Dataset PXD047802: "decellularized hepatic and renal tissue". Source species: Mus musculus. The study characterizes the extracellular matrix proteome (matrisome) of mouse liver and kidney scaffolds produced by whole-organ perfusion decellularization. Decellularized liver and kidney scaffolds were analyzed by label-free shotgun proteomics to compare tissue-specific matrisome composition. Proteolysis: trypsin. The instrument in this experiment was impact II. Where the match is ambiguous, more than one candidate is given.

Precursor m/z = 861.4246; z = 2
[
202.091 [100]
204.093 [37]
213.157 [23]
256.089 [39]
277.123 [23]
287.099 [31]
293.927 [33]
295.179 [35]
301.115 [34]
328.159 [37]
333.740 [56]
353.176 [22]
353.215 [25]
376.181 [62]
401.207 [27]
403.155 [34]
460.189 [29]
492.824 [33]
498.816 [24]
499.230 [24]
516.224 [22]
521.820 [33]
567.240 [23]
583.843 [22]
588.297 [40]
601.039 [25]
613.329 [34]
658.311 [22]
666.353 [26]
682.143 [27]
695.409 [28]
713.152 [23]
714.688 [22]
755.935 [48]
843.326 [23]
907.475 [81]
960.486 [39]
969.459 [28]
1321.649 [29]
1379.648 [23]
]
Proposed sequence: LSAEDLDAPGSPNSHIV - likely
Precursor neutral mass: 1720.835 Da
Labelled peaks:
907.48	y9
960.49	y10-H2O
1321.65	y13
969.46	b10
401.21	b4
666.35	y6
516.22	b5